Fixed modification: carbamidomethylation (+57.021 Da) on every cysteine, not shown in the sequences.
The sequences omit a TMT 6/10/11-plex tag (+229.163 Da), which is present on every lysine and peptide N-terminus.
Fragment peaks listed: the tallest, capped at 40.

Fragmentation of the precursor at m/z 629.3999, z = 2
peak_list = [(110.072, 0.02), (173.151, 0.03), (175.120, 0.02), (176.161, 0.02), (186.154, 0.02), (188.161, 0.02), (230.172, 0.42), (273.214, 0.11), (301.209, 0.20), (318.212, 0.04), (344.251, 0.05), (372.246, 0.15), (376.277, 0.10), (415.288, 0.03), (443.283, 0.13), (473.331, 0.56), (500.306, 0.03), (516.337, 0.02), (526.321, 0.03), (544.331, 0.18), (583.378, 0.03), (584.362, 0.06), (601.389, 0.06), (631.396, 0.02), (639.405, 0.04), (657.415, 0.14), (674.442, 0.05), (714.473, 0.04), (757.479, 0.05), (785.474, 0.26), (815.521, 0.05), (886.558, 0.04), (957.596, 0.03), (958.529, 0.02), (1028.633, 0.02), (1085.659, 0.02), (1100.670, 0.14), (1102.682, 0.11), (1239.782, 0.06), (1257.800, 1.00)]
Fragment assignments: 230.172 [intact tag]; 273.214 [a1+]; 301.209 [b1+]; 344.251 [a2+]; 372.246 [b2+]; 376.277 [y1+]; 415.288 [a3+]; 443.283 [b3+]; 473.331 [y2+]; 516.337 [a4+]; 526.321 [b4-H2O+]; 544.331 [b4+]; 583.378 [y3-H2O+]; 584.362 [y3-NH3+]; 601.389 [y3+]; 639.405 [b5-H2O+]; 657.415 [b5+]; 714.473 [y4+]; 757.479 [a6+]; 785.474 [b6+]; 815.521 [y5+]; 886.558 [y6+]; 957.596 [y7+]; 1257.800 [precursor+]
Possible peptides:
  AAATLQPK (99%)
Elemental formula: C51[13C]8H102N12[15N]2O15 | Error: -0.5 ppm | Bonds covered: 7 of 7 | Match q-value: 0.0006 | From protein: Superoxide dismutase [Cu-Zn] (H16_B1110, Q0K273) | Residues: 45-52 | Species: Cupriavidus necator | Residues whose order the peaks leave open: none

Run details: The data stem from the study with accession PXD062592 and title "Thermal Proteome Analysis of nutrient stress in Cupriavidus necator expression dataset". The sample was prepared from Cupriavidus necator H16. The sample: strain: H16; material: cells. Cleavage enzyme: trypsin. The spectra were recorded on Q Exactive. Peaks come from MaxQuant's processed lists, in which most multiply charged fragments are given as 1+.